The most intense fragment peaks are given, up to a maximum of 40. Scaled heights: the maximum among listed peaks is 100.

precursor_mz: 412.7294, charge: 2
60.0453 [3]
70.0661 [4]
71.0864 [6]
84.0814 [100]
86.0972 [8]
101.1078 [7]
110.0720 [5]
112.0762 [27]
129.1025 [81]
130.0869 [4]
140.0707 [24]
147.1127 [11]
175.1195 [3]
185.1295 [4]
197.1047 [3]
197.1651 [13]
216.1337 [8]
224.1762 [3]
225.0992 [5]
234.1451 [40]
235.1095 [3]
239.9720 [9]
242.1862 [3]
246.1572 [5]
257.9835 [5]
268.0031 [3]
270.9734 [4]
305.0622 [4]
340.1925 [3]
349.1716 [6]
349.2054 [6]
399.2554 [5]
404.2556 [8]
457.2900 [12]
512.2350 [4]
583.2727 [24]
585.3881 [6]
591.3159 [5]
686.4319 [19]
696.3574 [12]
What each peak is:
mz,ion
147.1127,y1
234.1451,y2
349.1716,y3
512.2350,y4
583.2727,y5
696.3574,y6
242.1862,b2
591.3159,b5
129.1025,y1-H2O
130.0869,y1-NH3
216.1337,y2-H2O
224.1762,b2-H2O
101.1078,a1
60.0453,imm S
84.0814,imm K-NH3
86.0972,imm L/I
Plausible peptides:
1. KIAYDSK - almost certain
Mods: none | Formula: C37H61N9O12 | Calculated mass: 823.4440 Da | Error: +0.3 ppm | Share of listed intensity explained: 63% | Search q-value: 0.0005 | Precursor neutral mass: 823.444 Da | Residues whose order the peaks leave open: none

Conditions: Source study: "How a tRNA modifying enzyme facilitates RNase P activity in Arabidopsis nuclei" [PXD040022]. The sample material stems from Nicotiana benthamiana. Recorded for this sample: material: leaves; extract: immunoprecipitation. The enzyme used for digestion was trypsin. The mass spectrometer used for acquisition was Q Exactive.